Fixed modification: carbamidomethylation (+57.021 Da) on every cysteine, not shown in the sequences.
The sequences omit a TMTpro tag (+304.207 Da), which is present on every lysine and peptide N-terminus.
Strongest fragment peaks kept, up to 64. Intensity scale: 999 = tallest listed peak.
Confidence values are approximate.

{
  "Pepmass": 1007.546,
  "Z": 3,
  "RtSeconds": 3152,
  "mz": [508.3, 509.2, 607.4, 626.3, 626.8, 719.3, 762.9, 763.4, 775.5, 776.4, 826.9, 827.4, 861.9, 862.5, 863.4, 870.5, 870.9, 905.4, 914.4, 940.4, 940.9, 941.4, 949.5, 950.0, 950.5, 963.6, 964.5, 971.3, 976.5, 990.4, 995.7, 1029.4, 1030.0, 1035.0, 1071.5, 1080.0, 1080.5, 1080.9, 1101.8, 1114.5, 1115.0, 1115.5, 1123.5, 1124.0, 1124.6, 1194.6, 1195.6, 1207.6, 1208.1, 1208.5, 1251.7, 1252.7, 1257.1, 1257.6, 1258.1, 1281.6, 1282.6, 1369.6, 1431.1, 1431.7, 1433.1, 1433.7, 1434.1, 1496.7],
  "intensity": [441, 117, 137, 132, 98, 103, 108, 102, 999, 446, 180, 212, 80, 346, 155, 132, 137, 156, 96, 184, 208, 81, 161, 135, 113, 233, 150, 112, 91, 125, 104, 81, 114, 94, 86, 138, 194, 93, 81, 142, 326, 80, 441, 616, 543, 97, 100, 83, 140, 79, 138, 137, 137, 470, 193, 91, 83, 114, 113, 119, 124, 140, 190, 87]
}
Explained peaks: {"y2": 508.3, "y2 13C": 509.2, "y3": 607.4, "b7++": 626.3, "b9++": 762.9, "y5": 775.5, "y5 13C": 776.4, "b11++": 826.9, "y6": 862.5, "y6 13C": 863.4, "b12++": 870.9, "b13++": 914.4, "b14++": 949.5, "y7": 963.6, "y7 13C": 964.5, "b15++": 1030.0, "b16++": 1080.0, "b17-H2O++ or b17-NH3++": 1115.0, "b17++": 1124.0, "y9": 1194.6, "b19++": 1208.1, "b7": 1251.7, "b7 13C": 1252.7, "b20++": 1257.6, "y10": 1281.6, "y10 13C": 1282.6, "y13": 1496.7}
Best match: KSSSGPVWSGASSACTSPAVGK (prob. 0.99)
PTMs: only the fixed ones
Chemical formula: C112[13C]21H217N29[15N]6O41S
Calculated mass: 3019.6219 Da
Explained intensity: 54%
Residues whose order the peaks leave open: K1-V7, W8-S9, G10-A11, P18-A19, G21-K22

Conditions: Species sampled: Homo sapiens. Sample conditions: strain: Ramos; material: cells; extract: streptavidin enrichment of probe-labelled proteins (protein-directed ABPP); method: TMT multiplex, MS3, Orbitrap; multiplexed conditions: DMSO or competitors FWG-1A, FWG-1B, FWG-2A, FWG-2B (50 µM, 3 h) followed by alkyne probes FWG-3A, FWG-3B, FWG-4A, FWG-4B (10 µM, 1 h); fraction: 10. Digestion was done with trypsin. Fragmentation type: CID. Fragments were measured at unit resolution, so match them within 0.5 m/z.